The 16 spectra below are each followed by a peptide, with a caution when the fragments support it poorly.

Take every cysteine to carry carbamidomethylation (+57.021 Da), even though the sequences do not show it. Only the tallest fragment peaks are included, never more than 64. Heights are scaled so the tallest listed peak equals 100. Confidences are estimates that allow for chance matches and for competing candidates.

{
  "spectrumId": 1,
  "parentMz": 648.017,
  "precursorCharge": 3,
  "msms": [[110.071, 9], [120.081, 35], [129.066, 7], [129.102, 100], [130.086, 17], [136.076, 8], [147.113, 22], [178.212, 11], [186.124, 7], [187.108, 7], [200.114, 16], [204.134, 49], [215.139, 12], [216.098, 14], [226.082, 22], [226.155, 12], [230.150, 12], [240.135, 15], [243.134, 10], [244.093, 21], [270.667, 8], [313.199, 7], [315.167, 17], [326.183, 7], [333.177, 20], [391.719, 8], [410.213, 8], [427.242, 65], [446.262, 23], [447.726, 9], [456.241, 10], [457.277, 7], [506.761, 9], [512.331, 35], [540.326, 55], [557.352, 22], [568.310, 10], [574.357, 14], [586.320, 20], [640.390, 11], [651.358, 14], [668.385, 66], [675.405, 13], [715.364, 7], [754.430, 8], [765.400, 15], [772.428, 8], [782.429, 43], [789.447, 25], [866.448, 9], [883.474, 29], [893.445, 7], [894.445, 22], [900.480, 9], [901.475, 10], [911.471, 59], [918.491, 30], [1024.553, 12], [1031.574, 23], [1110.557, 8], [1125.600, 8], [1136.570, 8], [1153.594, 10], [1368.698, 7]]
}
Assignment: [Acetyl]-RIN[Deamidated]LQNELENTKIEGK
Match confidence: 99%
Intensity explained: 86%; Observed mass: 1941.029 Da
Annotation: 129.102 (y1-H2O); 130.086 (y1-NH3); 147.113 (y1); 186.124 (y2-H2O); 187.108 (y2-NH3); 204.134 (y2); 215.139 (EL-CO internal); 216.098 (NT internal); 226.082 (NE-H2O internal); 230.150 (TK internal); 243.134 (EL internal); 244.093 (NE internal); 270.667 (b4^2); 315.167 (y3-H2O); 326.183 (b5-NH3^2); 333.177 (y3); 391.719 (b6^2); 410.213 (b3-NH3); 427.242 (b3); 446.262 (y4); 447.726 (b7-NH3^2); 456.241 (b7^2); 457.277 (NTKI internal); 512.331 (a4); 540.326 (b4); 557.352 (y5-NH3); 568.310 (b9-H2O^2); 574.357 (y5); 640.390 (a5); 651.358 (b5-NH3); 668.385 (b5); 675.405 (y6); 754.430 (a6); 765.400 (b6-NH3); 772.428 (y7-NH3); 782.429 (b6); 789.447 (y7); 883.474 (a7); 893.445 (b7-H2O); 894.445 (b7-NH3); 900.480 (y8-H2O); 901.475 (y8-NH3); 911.471 (b7); 918.491 (y8); 1024.553 (b8); 1031.574 (y9); 1125.600 (a9); 1136.570 (b9-NH3); 1153.594 (b9); 1368.698 (b11)

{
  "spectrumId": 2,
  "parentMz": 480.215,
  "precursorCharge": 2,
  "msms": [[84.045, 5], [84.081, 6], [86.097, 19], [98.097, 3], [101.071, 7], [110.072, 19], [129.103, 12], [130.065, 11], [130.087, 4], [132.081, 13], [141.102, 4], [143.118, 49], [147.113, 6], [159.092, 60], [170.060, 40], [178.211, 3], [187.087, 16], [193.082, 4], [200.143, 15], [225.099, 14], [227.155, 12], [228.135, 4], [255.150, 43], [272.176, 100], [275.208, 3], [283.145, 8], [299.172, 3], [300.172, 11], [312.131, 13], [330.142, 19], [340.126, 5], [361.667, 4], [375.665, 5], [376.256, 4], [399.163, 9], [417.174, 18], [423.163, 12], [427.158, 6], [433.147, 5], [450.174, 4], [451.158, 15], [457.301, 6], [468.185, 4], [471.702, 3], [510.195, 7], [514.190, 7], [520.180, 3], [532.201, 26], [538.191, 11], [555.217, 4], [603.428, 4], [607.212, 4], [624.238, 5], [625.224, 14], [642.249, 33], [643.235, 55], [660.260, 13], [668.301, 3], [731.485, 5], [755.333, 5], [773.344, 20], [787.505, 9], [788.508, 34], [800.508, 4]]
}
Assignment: WIQN[Deamidated]SHSS
Match confidence: 99%
Intensity explained: 54%; Observed mass: 958.415 Da
Annotation: 84.045 (Q-NH3 immonium); 86.097 (L/I immonium); 101.071 (Q immonium); 110.072 (H immonium); 159.092 (W immonium); 193.082 (y2); 225.099 (SH internal); 272.176 (a2); 300.172 (b2); 312.131 (y3-H2O); 330.142 (y3); 340.126 (N[Deamidated]SH internal); 375.665 (b6-NH3^2); 399.163 (y4-H2O); 417.174 (y4); 427.158 (N[Deamidated]SHS internal); 468.185 (QN[Deamidated]SH internal); 471.702 (precursor-NH3^2); 514.190 (y5-H2O); 532.201 (y5); 642.249 (y6-H2O); 643.235 (y6-NH3); 660.260 (y6); 755.333 (y7-H2O); 773.344 (y7)

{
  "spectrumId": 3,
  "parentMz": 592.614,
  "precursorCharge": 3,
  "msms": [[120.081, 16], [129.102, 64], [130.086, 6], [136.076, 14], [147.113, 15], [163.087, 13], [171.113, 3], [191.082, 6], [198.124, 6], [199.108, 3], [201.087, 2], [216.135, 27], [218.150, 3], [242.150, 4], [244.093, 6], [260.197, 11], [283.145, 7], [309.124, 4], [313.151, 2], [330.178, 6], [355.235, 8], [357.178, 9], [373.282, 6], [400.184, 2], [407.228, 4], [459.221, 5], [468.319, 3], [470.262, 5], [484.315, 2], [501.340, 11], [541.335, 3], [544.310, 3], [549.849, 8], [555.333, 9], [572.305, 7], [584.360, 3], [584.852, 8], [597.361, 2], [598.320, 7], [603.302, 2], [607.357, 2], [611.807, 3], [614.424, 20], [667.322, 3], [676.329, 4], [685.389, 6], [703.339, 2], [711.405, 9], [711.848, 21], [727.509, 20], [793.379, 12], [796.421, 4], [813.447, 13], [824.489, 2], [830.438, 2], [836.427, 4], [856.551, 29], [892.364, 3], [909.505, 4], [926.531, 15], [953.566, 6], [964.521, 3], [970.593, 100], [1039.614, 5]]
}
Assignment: [Acetyl]-FYAEEEKNDKNFAK isolated at M+1
Match confidence: 99%
Intensity explained: 28%; Observed mass: 1774.820 Da (M+1 peak)
Annotation: 120.081 (F immonium); 129.102 (y1-H2O); 130.086 (y1-NH3); 136.076 (Y immonium); 147.113 (y1); 218.150 (y2); 607.357 (y5); 611.807 (y10^2); 667.322 (y11-H2O^2); 676.329 (y11^2); 703.339 (y12-NH3^2); 711.848 (y12^2); 793.379 (y13^2); 836.427 (y7); 964.521 (y8)

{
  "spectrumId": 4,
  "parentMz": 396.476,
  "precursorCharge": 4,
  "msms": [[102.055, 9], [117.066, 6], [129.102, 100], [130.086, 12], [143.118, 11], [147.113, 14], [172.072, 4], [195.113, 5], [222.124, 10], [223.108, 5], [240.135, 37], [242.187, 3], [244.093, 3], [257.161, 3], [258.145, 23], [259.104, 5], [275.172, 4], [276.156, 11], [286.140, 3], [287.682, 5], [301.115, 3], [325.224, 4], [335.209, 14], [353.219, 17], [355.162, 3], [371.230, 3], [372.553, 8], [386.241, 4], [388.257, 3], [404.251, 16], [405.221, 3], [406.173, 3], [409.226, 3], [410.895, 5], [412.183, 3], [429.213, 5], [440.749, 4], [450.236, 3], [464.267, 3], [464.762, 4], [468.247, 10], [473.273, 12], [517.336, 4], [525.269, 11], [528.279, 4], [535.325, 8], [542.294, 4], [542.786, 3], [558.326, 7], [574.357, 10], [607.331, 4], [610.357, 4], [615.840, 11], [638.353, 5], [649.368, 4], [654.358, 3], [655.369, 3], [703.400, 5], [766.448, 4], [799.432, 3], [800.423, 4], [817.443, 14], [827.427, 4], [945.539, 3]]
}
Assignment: [Glu->pyro-Glu]-EKIPLIY[Phospho]FIKEK
Match confidence: 90%
Intensity explained: 54%; Observed mass: 1581.875 Da
Annotation: 102.055 (E immonium); 129.102 (y1-H2O); 130.086 (y1-NH3); 147.113 (y1); 222.124 (b2-H2O); 223.108 (b2-NH3); 240.135 (b2); 258.145 (y2-H2O); 276.156 (y2); 325.224 (a3); 335.209 (b3-H2O); 353.219 (b3); 371.230 (IKE internal); 386.241 (y3-H2O); 404.251 (y3); 517.336 (y4); 654.358 (b10^2)

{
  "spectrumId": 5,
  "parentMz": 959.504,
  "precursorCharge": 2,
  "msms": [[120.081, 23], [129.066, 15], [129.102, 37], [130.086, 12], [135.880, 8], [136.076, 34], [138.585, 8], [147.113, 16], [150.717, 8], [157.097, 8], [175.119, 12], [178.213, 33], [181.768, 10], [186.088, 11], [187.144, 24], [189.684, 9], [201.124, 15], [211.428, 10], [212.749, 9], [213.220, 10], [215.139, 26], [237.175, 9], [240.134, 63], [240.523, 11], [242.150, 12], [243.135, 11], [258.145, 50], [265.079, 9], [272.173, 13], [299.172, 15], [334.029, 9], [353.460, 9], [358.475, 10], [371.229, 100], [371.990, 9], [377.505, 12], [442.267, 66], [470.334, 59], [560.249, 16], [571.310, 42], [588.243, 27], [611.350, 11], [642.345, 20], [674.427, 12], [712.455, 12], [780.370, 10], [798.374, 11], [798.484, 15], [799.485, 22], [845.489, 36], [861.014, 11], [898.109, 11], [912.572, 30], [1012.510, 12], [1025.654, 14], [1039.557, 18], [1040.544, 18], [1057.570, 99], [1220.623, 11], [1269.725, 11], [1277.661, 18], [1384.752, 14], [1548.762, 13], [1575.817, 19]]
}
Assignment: none found
Observed mass: 1916.993 Da

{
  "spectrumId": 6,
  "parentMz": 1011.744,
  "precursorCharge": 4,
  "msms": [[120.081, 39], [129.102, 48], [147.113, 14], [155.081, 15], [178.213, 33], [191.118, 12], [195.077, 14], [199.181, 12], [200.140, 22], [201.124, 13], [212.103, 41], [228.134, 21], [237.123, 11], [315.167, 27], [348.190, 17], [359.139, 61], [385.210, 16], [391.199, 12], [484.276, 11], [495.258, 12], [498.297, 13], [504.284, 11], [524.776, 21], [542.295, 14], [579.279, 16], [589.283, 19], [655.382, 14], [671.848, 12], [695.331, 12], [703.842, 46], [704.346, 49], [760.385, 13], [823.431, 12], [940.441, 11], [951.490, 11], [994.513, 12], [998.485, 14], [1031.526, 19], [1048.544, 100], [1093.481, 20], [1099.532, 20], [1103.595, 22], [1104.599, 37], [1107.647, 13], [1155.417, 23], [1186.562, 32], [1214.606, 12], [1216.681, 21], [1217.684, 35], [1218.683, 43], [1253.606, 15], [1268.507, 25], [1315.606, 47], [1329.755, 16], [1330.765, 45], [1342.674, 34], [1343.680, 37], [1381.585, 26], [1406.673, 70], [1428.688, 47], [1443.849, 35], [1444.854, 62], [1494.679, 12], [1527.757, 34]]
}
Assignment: not identified
Observed mass: 4042.947 Da

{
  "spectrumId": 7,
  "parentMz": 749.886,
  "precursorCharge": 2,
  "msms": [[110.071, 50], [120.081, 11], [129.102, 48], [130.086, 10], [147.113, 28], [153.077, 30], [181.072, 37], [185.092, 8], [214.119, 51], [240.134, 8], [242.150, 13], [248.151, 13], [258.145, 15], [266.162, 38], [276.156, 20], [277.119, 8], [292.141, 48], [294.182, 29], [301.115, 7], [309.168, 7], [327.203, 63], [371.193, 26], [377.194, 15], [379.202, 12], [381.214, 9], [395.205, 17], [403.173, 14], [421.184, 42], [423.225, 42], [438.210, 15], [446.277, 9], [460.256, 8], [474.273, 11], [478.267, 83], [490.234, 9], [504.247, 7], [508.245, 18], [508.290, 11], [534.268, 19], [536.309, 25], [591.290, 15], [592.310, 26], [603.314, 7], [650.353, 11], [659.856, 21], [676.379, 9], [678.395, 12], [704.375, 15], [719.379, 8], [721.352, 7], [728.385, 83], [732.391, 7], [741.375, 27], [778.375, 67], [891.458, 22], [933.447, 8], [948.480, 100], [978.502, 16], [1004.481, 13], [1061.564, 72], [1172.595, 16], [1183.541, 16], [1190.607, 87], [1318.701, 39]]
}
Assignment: [Acetyl]-HKELGIGENPSFK isolated at M+1
Match confidence: 99%
Intensity explained: 47%; Observed mass: 1497.757 Da (M+1 peak)
Annotation: 110.071 (H immonium); 120.081 (F immonium); 129.102 (y1-H2O); 130.086 (y1-NH3); 147.113 (y1); 185.092 (PS internal); 240.134 (KE-H2O internal); 258.145 (KE internal); 294.182 (y2); 301.115 (GEN internal); 381.214 (y3); 460.256 (y4-H2O); 478.267 (y4); 592.310 (y5); 659.856 (y12^2); 721.352 (y6); 778.375 (y7); 891.458 (y8); 948.480 (y9); 1061.564 (y10); 1172.595 (y11-H2O); 1190.607 (y11); 1318.701 (y12)

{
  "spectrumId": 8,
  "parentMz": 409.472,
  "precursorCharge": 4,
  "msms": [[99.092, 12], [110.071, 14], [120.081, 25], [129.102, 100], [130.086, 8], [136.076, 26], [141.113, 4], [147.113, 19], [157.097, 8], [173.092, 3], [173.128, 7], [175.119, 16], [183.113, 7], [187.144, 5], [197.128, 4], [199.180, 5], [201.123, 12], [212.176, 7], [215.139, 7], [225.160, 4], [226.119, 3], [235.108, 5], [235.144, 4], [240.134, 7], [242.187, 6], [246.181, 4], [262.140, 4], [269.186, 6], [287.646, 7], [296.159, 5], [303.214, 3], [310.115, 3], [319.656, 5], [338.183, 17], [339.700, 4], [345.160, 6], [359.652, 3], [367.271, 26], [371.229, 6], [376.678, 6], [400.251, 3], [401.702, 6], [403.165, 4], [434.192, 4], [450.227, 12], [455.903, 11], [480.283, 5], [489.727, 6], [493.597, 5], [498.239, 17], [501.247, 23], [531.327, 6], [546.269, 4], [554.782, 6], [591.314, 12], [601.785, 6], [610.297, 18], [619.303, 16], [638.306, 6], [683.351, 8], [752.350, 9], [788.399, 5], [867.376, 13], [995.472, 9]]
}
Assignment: [Acetyl]-ILKEIKDNHYYR isolated at M+1
Match confidence: 90%
Intensity explained: 40%; Observed mass: 1633.859 Da (M+1 peak)
Annotation: 110.071 (H immonium); 136.076 (Y immonium); 175.119 (y1); 269.186 (b2); 319.656 (y4^2); 338.183 (y2); 371.229 (LKE internal); 376.678 (y5^2); 434.192 (y6^2); 455.903 (y10^3); 489.727 (y7-NH3^2); 493.597 (y11^3); 498.239 (y7^2); 501.247 (y3); 546.269 (y8-NH3^2); 554.782 (y8^2); 610.297 (y9-H2O^2); 619.303 (y9^2); 638.306 (y4); 683.351 (y10^2); 752.350 (y5); 867.376 (y6); 995.472 (y7)

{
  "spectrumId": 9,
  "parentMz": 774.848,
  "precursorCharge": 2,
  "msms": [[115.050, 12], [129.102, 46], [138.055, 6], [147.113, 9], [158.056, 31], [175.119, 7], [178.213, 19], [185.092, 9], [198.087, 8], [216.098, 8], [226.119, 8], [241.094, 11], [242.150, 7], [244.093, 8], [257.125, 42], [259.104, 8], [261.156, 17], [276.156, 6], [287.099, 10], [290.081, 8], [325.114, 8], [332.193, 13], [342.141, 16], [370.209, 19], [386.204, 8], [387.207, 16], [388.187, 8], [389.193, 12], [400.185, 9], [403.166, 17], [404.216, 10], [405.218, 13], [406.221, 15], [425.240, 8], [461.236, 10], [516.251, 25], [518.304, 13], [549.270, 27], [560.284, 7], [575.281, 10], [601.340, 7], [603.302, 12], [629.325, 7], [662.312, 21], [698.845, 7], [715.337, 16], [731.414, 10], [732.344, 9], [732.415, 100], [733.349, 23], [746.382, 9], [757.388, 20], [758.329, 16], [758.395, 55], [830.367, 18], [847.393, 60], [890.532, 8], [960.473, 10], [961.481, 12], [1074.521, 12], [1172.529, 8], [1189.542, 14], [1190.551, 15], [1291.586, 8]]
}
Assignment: [Acetyl]-N[Deamidated]TTDNLNASNEANK
Match confidence: 75%
Could also be: [Acetyl]-NTTDNLNASNEANK isolated at M+1 (prob. 15%)
Observed mass: 1547.681 Da
Annotation (top candidate): 129.102 (y1-H2O); 147.113 (y1); 261.156 (y2); 332.193 (y3); 386.204 (LNAS internal); 461.236 (y4); 575.281 (y5); 662.312 (y6); 715.337 (y7-H2O); 733.349 (y7); 830.367 (y8-NH3); 847.393 (y8); 960.473 (y9); 1074.521 (y10); 1172.529 (y11-NH3); 1189.542 (y11); 1190.551 (y11+i)

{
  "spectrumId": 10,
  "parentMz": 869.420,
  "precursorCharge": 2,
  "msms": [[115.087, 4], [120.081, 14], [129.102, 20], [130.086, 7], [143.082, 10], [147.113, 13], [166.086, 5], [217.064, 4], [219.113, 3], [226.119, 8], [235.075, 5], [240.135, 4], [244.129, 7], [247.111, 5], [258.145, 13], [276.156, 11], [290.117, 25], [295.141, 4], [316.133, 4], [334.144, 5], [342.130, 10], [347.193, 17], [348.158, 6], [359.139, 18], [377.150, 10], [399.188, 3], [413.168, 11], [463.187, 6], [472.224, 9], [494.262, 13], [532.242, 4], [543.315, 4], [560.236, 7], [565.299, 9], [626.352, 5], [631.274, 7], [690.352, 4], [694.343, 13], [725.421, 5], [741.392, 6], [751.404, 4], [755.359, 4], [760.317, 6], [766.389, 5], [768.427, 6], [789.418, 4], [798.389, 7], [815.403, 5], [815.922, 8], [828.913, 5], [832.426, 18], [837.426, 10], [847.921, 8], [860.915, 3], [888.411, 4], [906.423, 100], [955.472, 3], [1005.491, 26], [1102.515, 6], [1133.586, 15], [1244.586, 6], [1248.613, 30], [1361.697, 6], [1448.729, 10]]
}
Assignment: [Acetyl]-VM[Oxidation]SIDKVPDEAFAEK isolated at M+1
Match confidence: 90%
Intensity explained: 63%; Observed mass: 1736.825 Da (M+1 peak)
Annotation: 120.081 (F immonium); 129.102 (y1-H2O); 130.086 (y1-NH3); 147.113 (y1); 217.064 (M[Oxidation]S-H2O internal); 219.113 (AF internal); 235.075 (M[Oxidation]S internal); 244.129 (DK internal); 258.145 (y2-H2O); 276.156 (y2); 342.130 (PDE internal); 347.193 (y3); 348.158 (a3); 413.168 (PDEA internal); 463.187 (M[Oxidation]SID internal); 494.262 (y4); 560.236 (PDEAF internal); 565.299 (y5); 631.274 (PDEAFA internal); 694.343 (y6); 766.389 (y14-CH4SO^2); 798.389 (y14^2); 888.411 (y8-H2O); 906.423 (y8); 1005.491 (y9); 1133.586 (y10); 1248.613 (y11); 1361.697 (y12); 1448.729 (y13)

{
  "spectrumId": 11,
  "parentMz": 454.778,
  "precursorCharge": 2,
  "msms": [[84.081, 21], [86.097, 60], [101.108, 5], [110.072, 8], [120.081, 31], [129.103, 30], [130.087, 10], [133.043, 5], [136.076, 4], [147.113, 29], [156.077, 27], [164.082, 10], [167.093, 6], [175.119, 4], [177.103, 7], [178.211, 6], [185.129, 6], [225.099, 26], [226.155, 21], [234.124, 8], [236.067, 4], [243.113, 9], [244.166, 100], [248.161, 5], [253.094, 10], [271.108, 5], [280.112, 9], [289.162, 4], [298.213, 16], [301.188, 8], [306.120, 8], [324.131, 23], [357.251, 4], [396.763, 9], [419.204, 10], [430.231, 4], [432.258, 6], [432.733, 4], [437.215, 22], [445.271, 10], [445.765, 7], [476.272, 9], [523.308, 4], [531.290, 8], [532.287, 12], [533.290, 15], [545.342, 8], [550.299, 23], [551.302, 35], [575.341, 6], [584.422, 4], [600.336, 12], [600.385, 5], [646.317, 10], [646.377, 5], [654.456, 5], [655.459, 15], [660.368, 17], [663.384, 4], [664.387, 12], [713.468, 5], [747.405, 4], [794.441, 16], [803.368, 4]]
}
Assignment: N[Deamidated]HAILIPK isolated at M+2
Match confidence: 99%
Intensity explained: 64%; Observed mass: 907.541 Da (M+2 peak)
Annotation: 84.081 (K-NH3 immonium); 86.097 (L/I immonium); 101.108 (K immonium); 110.072 (H immonium); 129.103 (y1-H2O); 130.087 (y1-NH3); 147.113 (y1); 185.129 (AI internal); 225.099 (a2); 226.155 (y2-H2O); 236.067 (b2-NH3); 244.166 (y2); 253.094 (b2); 298.213 (AIL internal); 306.120 (b3-H2O); 324.131 (b3); 357.251 (y3); 419.204 (b4-H2O); 437.215 (b4); 532.287 (b5-H2O); 533.290 (b5-H2O+i); 550.299 (b5); 551.302 (b5+i); 654.456 (y6); 655.459 (y6+i); 663.384 (b6); 664.387 (b6+i)

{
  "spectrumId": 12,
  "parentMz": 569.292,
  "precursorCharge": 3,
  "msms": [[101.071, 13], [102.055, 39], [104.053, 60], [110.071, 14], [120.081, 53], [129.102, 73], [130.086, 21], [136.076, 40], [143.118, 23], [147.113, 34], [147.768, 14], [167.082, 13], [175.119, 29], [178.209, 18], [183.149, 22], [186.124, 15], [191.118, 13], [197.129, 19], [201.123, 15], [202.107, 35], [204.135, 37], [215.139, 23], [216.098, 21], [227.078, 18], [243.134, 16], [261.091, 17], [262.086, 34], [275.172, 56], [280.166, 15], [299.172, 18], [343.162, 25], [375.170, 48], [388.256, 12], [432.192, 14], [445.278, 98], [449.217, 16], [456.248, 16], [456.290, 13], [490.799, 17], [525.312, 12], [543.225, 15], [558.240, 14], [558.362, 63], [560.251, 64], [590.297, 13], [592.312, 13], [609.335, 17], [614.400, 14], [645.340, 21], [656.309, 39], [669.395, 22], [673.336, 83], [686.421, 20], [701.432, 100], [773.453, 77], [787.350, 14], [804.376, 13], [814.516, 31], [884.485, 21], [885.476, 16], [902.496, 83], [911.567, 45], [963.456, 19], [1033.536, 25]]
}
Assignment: M[Oxidation]NIGQLMESQLGLAGK
Match confidence: 99%
Intensity explained: 62%; Observed mass: 1704.854 Da
Annotation: 101.071 (Q immonium); 102.055 (E immonium); 104.053 (M immonium); 129.102 (y1-H2O); 130.086 (y1-NH3); 147.113 (y1); 186.124 (y2-H2O); 204.135 (y2); 216.098 (SQ internal); 261.091 (ME internal); 262.086 (b2); 275.172 (y3); 299.172 (IGQ internal); 375.170 (b3); 388.256 (y4); 432.192 (b4); 445.278 (y5); 543.225 (b5-NH3); 558.362 (y6); 560.251 (b5); 609.335 (b6-CH4SO); 645.340 (a6); 656.309 (b6-NH3); 669.395 (y7-NH3); 673.336 (b6); 686.421 (y7); 773.453 (y8); 787.350 (b7-NH3); 804.376 (b7); 884.485 (y9-H2O); 885.476 (y9-NH3); 902.496 (y9); 1033.536 (y10)

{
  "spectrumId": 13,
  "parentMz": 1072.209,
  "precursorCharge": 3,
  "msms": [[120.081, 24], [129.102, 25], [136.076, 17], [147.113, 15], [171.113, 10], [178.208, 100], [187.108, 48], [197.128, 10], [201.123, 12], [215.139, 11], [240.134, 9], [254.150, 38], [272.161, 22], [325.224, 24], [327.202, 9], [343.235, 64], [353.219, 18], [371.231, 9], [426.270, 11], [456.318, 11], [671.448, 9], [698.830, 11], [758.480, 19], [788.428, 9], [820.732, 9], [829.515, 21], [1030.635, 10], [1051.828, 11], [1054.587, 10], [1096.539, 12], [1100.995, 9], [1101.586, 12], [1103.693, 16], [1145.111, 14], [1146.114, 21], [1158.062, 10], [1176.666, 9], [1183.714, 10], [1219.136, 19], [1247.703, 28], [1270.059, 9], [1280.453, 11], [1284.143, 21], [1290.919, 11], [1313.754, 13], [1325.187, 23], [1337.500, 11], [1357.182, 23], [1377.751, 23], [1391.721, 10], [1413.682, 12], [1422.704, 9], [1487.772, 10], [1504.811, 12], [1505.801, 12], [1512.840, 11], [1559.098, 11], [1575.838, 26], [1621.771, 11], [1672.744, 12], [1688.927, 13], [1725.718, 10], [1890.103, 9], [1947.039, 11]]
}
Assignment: LGTVMFEM[Oxidation]SGVVEELAQEAM[Oxidation]SLASSKLPVK isolated at M+1
Match confidence: 60%
Could also be: LGTVM[Oxidation]FEMSGVVEELAQEAM[Oxidation]SLASSKLPVK isolated at M+1 (prob. 35%)
The fragments leave the site open.
Observed mass: 3213.605 Da (M+1 peak)
Annotation (top candidate): 120.081 (F immonium); 129.102 (y1-H2O); 147.113 (y1); 171.113 (b2); 254.150 (b3-H2O); 272.161 (b3); 325.224 (y3-H2O); 343.235 (y3); 353.219 (b4-H2O); 371.231 (b4); 426.270 (SKLP internal); 456.318 (y4); 671.448 (y6); 758.480 (y7); 788.428 (y15^2); 829.515 (y8); 1101.586 (y21^2); 1145.111 (y22^2); 1176.666 (y11); 1183.714 (y12-CH4SO); 1247.703 (y12); 1413.682 (y26-NH3^2); 1487.772 (y14-NH3); 1504.811 (y14); 1505.801 (y14+i); 1575.838 (y15); 1688.927 (y16); 1947.039 (y18)

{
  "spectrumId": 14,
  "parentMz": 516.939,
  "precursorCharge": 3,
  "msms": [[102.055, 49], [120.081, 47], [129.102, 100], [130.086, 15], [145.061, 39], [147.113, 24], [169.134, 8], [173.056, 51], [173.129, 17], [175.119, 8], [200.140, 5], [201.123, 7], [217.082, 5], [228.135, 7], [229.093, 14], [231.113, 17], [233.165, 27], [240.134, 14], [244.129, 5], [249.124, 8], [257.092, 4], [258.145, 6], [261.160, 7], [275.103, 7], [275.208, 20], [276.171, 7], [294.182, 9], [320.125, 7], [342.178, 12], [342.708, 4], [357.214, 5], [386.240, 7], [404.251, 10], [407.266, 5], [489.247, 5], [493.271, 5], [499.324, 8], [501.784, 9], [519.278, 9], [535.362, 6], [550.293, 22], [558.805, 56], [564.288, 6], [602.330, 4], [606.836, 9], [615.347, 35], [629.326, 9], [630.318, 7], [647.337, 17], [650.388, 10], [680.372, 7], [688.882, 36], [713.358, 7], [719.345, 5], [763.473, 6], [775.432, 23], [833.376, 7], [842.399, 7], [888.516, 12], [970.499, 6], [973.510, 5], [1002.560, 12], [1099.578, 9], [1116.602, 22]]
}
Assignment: [Acetyl]-EFINNLKQDEKK isolated at M+1
Match confidence: 90%
Intensity explained: 69%; Observed mass: 1547.795 Da (M+1 peak)
Annotation: 102.055 (E immonium); 120.081 (F immonium); 129.102 (y1-H2O); 130.086 (y1-NH3); 147.113 (y1); 200.140 (IN-CO internal); 228.135 (IN internal); 229.093 (NN internal); 233.165 (FI-CO internal); 240.134 (EK-H2O internal); 258.145 (EK internal); 261.160 (FI internal); 275.208 (y2); 342.178 (INN internal); 386.240 (y3-H2O); 404.251 (y3); 489.247 (FINN internal); 493.271 (y8-NH3^2); 501.784 (y8^2); 519.278 (y4); 550.293 (y9-NH3^2); 558.805 (y9^2); 606.836 (y10-NH3^2); 615.347 (y10^2); 629.326 (y5-H2O); 647.337 (y5); 680.372 (y11-NH3^2); 688.882 (y11^2); 775.432 (y6); 888.516 (y7); 1002.560 (y8); 1099.578 (y9-NH3); 1116.602 (y9)

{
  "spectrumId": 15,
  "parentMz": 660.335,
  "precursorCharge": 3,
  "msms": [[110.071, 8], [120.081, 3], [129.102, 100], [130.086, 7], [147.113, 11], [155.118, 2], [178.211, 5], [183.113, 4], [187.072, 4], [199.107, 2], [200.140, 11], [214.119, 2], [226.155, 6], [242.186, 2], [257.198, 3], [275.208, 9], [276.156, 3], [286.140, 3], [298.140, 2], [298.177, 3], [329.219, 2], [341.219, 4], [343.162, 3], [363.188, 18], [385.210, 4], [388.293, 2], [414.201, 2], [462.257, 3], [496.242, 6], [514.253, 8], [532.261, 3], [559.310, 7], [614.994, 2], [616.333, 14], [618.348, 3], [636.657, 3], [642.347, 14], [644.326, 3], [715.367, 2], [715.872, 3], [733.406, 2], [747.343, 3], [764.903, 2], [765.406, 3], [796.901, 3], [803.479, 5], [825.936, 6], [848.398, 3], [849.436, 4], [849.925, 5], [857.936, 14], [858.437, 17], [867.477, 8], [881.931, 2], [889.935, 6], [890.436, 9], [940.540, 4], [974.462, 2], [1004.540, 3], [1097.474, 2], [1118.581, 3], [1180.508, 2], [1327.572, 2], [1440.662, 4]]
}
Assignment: AKGEVM[Oxidation]DLNHGQM[Oxidation]FLKK isolated at M+1
Match confidence: 99%
Intensity explained: 63%; Observed mass: 1977.983 Da (M+1 peak)
Annotation: 110.071 (H immonium); 120.081 (b3-H2O^2); 129.102 (y1-H2O); 130.086 (y1-NH3); 147.113 (y1); 183.113 (b2-NH3); 200.140 (b2); 257.198 (y2-H2O); 275.208 (y2); 286.140 (GEV internal); 343.162 (DLN internal); 388.293 (y3); 616.333 (y10^2); 747.343 (b7); 764.903 (y13-CH4SO^2); 765.406 (y13-CH4SO^2+i); 796.901 (y13^2); 803.479 (y7-CH4SO); 857.936 (y15-CH4SO^2); 858.437 (y15-CH4SO^2+i); 867.477 (y7); 889.935 (y15^2); 890.436 (y15^2+i); 940.540 (y8-CH4SO); 974.462 (b9); 1004.540 (y8); 1118.581 (y9)

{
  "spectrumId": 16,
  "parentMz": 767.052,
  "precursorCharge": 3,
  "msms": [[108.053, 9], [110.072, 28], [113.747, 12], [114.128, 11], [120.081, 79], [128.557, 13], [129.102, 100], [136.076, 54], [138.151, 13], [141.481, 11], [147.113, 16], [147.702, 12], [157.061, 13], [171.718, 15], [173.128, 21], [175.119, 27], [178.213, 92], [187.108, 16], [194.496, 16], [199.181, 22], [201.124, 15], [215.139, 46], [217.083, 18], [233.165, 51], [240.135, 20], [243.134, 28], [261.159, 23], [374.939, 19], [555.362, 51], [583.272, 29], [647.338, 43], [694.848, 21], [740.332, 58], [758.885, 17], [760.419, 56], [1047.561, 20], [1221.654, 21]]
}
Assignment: none found
Observed mass: 2298.134 Da

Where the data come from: Taxon: Borreliella burgdorferi. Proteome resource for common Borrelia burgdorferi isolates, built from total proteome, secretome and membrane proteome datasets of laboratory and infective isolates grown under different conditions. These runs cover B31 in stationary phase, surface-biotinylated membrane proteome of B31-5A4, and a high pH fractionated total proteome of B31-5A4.